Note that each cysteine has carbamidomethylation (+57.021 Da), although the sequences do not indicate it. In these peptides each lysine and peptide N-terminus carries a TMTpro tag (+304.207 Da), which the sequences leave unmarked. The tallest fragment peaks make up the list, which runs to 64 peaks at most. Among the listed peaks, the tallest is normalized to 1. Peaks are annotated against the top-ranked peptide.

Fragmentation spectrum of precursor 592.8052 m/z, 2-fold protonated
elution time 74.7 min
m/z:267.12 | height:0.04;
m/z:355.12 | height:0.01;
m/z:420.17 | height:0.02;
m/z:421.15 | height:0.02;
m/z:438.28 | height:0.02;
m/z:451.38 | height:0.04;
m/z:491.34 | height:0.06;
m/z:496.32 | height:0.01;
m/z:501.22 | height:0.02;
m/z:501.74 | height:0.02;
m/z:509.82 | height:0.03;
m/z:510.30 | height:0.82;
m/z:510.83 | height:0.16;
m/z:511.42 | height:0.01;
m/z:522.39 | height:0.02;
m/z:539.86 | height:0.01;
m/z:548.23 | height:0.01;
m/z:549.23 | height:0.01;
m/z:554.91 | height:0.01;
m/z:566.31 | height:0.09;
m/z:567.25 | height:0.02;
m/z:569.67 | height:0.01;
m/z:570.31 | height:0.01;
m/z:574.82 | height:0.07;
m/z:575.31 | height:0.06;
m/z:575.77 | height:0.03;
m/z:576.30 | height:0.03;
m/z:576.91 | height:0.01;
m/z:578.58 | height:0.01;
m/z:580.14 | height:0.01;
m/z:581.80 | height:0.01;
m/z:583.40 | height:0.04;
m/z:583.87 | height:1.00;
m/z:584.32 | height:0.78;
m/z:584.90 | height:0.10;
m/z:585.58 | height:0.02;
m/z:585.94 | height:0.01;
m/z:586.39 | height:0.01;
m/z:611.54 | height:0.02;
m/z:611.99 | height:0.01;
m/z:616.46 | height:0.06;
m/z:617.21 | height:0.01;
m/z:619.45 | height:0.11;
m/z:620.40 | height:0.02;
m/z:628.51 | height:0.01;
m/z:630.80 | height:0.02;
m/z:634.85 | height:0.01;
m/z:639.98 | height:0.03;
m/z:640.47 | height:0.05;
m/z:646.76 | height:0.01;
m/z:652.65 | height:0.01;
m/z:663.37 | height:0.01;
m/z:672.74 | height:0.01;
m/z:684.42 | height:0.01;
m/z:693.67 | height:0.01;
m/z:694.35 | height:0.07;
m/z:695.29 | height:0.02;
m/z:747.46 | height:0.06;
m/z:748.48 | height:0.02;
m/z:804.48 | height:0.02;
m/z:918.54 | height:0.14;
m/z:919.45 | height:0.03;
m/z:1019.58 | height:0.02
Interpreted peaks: 267.12 y2, 420.17 y4-H2O, 491.34 b1, 566.31 y5, 567.25 y5 13C, 583.87 parent-H2O++, 619.45 b2, 620.40 b2 13C, 694.35 y6, 695.29 y6 13C, 747.46 b3, 748.48 b3 13C, 804.48 b4, 918.54 b5, 919.45 b5 13C, 1019.58 b6
Rank 1: WQQGNTF
Probability: 0.99
Mods: only the fixed ones
Molecular formula: C48[13C]7H78N12[15N]2O15
Calculated mass: 1183.5947 Da
Error: +1.0 ppm
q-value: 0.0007
Residues the ladder does not order: none

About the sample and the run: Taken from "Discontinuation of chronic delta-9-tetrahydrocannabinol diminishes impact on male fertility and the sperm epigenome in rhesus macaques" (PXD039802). Sample from Macaca mulatta. Recorded for this sample: run type: fraction series; material: seminal fluid; mixed conditions: pre-THC, moderate THC, heavy THC and post-discontinuation samples plus pooled reference. Digestion enzyme: trypsin. Instrument: Orbitrap Fusion. Expect fragment mass errors of up to 0.5 m/z.